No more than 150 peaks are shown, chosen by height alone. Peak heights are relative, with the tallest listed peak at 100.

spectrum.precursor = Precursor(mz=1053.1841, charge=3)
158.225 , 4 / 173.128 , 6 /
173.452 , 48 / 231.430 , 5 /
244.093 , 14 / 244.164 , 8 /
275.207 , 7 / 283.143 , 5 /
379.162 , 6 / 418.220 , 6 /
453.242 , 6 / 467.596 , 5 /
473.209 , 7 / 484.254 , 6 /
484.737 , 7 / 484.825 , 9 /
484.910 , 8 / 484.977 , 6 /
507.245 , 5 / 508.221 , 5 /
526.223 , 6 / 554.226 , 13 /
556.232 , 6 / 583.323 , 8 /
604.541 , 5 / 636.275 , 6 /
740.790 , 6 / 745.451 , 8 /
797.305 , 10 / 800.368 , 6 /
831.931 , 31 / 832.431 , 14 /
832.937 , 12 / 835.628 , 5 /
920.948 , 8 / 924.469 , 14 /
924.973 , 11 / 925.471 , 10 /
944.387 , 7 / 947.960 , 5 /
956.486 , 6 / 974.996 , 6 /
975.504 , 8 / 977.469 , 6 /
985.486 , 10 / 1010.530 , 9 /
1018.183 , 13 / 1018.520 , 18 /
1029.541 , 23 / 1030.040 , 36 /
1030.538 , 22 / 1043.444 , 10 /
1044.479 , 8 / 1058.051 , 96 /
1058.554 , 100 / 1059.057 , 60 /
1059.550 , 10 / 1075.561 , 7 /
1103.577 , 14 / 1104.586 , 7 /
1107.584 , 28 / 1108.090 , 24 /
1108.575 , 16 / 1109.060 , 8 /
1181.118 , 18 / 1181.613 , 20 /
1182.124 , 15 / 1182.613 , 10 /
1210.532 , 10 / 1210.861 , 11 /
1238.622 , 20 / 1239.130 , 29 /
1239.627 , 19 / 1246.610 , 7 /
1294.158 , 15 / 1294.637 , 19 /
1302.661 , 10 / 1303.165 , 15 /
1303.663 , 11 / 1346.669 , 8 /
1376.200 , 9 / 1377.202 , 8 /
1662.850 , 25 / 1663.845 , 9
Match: AGDYFQDFVGPLGQPSEFVKDDLEEVKK, probability 99%
Mass error: +0.4 ppm | Precursor neutral mass: 3156.530 Da | Residues whose order the peaks leave open: A1-D3, P11-L12, G13-Q14, P15-V19, L23-V26
Peaks accounted for: y2 +KK 275.207; y6 745.451; y8 +DD 975.504; y9 +K 1103.577; y14 1662.850; y14++ 831.931; y16++ +GQ 924.469; y18++ +PL 1029.541; y19++ +G 1058.051; y20++ +V 1107.584; y21++ +F 1181.118; y22++ +D 1238.622; y23++ +Q 1302.661; y24++ +F 1376.200; b3 +AGD 244.093; b5 +YF 554.226; b7 +QD 797.305; b8 +F 944.387; b9 +V 1043.444; y23-NH3++ 1294.158; y14++ M+1 832.431; y14++ M+2 832.937; y16++ M+1 924.973; y16++ M+2 925.471; y18++ M+1 1030.040; y18++ M+2 1030.538; y19++ M+1 1058.554; y19++ M+2 1059.057; y19++ M+3 1059.550; y9 M+1 1104.586; y20++ M+1 1108.090; y21++ M+1 1181.613; y21++ M+2 1182.124; y22++ M+1 1239.130; y22++ M+2 1239.627; y23++ M+1 1303.165; y23++ M+2 1303.663; y14 M+1 1663.845

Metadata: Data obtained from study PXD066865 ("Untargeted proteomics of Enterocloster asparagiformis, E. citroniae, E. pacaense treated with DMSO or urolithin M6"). Recorded for this sample: material: cell lysate; treatment: vehicle (DMSO); time: 4 h. The protein sample was treated with trypsin for digestion. Measured on Orbitrap Fusion.